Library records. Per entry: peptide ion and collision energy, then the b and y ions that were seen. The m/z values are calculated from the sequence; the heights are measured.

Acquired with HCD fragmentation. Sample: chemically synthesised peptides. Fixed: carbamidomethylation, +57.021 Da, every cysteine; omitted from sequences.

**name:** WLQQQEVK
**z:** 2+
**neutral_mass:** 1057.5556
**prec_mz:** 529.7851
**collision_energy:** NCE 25
147.113 / 11 = y1
246.181 / 11 = y2
300.171 / 29 = b2
375.224 / 4 = y3
380.203 / 6 = y6 2+
428.229 / 7 = b3
436.745 / 4 = y7 2+
503.282 / 6 = y4
556.288 / 2 = b4
631.341 / 22 = y5
684.346 / 2 = b5
759.400 / 100 = y6
813.389 / 4 = b6
872.484 / 33 = y7
912.457 / 3 = b7

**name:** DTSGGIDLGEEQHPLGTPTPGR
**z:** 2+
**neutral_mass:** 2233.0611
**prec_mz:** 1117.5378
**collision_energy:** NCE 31
175.119 / 5 = y1
217.082 / 2 = b2
232.140 / 1 = y2
329.193 / 23 = y3
418.157 / 12 = b5
430.241 / 2 = y4
527.294 / 40 = y5
531.241 / 7 = b6
628.341 / 9 = y6
645.333 / 1 = y12 2+
646.268 / 10 = b7
685.363 / 24 = y7
738.365 / 6 = y14 2+
759.352 / 4 = b8
794.908 / 17 = y15 2+
798.447 / 6 = y8
816.373 / 2 = b9
852.421 / 7 = y16 2+
895.500 / 100 = y9
908.963 / 2 = y17 2+
937.474 / 3 = y18 2+
945.416 / 3 = b10
965.984 / 4 = y19 2+
1009.500 / 5 = y20 2+
1032.558 / 21 = y10
1060.024 / 6 = y21 2+
1074.459 / 5 = b11
1160.617 / 8 = y11
1202.517 / 2 = b12
1289.660 / 9 = y12
1339.576 / 15 = b13
1418.702 / 4 = y13
1436.629 / 1 = b14
1475.724 / 18 = y14
1549.713 / 3 = b15
1588.808 / 6 = y15
1606.734 / 2 = b16
1703.835 / 7 = y16

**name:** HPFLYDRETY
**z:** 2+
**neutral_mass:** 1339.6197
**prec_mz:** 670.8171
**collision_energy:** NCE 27
182.081 / 6 = y1
235.119 / 100 = b2
283.129 / 4 = y2
382.187 / 4 = b3
465.235 / 2 = b7 2+
495.271 / 3 = b4
529.756 / 2 = b8 2+
553.761 / 1 = y8 2+
568.273 / 15 = y4
580.280 / 25 = b9 2+
602.288 / 96 = y9 2+
658.335 / 2 = b5
683.299 / 10 = y5
773.362 / 2 = b6
846.363 / 27 = y6
959.447 / 51 = y7
1106.515 / 76 = y8
1203.568 / 65 = y9

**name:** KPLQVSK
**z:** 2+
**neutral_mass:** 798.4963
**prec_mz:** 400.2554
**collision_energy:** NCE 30
147.113 / 17 = y1
226.155 / 6 = b2
234.145 / 15 = y2
333.213 / 11 = y3
336.208 / 25 = y6 2+
461.272 / 13 = y4
467.298 / 4 = b4
566.366 / 6 = b5
574.356 / 17 = y5
653.398 / 9 = b6
671.409 / 100 = y6

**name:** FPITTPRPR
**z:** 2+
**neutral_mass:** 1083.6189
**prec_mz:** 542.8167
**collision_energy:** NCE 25
175.119 / 17 = y1
245.128 / 27 = b2
272.172 / 8 = y2
358.213 / 10 = b3
364.214 / 7 = y6 2+
420.756 / 14 = y7 2+
459.260 / 6 = b4
469.283 / 100 = y8 2+
525.326 / 27 = y4
560.308 / 6 = b5
626.373 / 16 = y5
727.421 / 31 = y6
813.462 / 5 = b7
840.505 / 24 = y7

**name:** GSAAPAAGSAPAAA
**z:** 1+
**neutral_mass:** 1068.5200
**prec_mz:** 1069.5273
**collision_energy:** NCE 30
287.135 / 22 = b4
329.182 / 100 = y4
384.188 / 36 = b5
400.219 / 21 = y5
455.225 / 70 = b6
526.262 / 54 = b7
583.283 / 17 = b8
615.310 / 9 = y8
670.315 / 45 = b9
741.353 / 47 = b10
783.400 / 48 = y10
980.480 / 8 = b13

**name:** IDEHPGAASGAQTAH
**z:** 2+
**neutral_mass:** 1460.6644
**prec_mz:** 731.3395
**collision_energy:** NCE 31
156.077 / 62 = y1
227.114 / 15 = y2
229.118 / 4 = b2
328.162 / 10 = y3
358.161 / 2 = b3
456.220 / 4 = y4
484.233 / 12 = y11 2+
495.220 / 48 = b4
552.763 / 12 = y12 2+
584.279 / 6 = y6
592.273 / 4 = b5
617.284 / 12 = y13 2+
618.286 / 2 = b13 2+
649.294 / 2 = b6
671.311 / 8 = y7
674.797 / 6 = y14 2+
720.331 / 6 = b7
742.348 / 8 = y8
791.368 / 6 = b8
813.385 / 6 = y9
870.406 / 10 = y10
878.400 / 2 = b9
935.422 / 4 = b10
967.459 / 100 = y11
1006.459 / 8 = b11
1134.517 / 6 = b12
1235.565 / 6 = b13
1306.602 / 17 = b14

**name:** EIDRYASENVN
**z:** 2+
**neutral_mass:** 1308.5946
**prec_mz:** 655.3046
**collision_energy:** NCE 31
133.061 / 55 = y1
232.129 / 14 = y2
243.134 / 4 = b2
514.262 / 6 = b4
539.744 / 9 = b9 2+
589.278 / 15 = b10 2+
677.325 / 7 = b5
748.362 / 21 = b6
835.394 / 12 = b7
964.437 / 42 = b8
1078.480 / 100 = b9
1177.548 / 25 = b10